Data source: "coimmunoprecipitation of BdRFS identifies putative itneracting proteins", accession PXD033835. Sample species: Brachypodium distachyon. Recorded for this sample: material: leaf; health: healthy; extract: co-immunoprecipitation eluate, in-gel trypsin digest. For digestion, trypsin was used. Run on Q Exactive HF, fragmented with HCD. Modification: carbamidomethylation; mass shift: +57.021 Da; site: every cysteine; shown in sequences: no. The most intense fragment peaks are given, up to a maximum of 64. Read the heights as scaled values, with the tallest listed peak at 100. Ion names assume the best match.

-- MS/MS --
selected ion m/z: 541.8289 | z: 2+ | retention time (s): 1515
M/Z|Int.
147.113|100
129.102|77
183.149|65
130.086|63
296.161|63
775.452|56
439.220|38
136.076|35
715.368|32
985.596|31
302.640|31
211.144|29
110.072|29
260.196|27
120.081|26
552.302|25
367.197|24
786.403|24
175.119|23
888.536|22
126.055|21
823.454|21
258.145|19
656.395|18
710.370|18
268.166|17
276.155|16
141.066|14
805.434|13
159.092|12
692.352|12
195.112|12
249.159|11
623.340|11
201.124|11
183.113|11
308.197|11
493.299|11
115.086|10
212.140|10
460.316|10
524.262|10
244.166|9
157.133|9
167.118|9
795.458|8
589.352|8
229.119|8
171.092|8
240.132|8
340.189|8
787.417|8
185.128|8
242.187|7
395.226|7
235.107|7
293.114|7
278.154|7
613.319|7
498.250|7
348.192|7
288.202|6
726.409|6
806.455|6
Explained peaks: y1 +K 147.11, y2 +L 260.20, y4 +SL 460.32, y5 +E 589.35, y7 +SV 775.45, y8 +L 888.54, y9 +P 985.60, y9(2+) 493.30, b2 +PP 195.11, b3 +L 308.20, b4 +S 395.23, b6 +VE 623.34, b7 +S 710.37, b8 +L 823.45, y1-H2O 129.10, y1-NH3 130.09, y2-H2O 242.19, b7-H2O 692.35, b8-H2O 805.43, a2 167.12, a8 795.46, internal-PLSVES 613.32
Candidate peptides:
1. PPLSVESLLK (confidence 0.99)
Theoretical neutral mass: 1081.6383 Da
Matched intensity: 42%
Observed mass: 1081.643 Da
Cleavage: one end was not made by the enzyme
Stretches of unproven order: none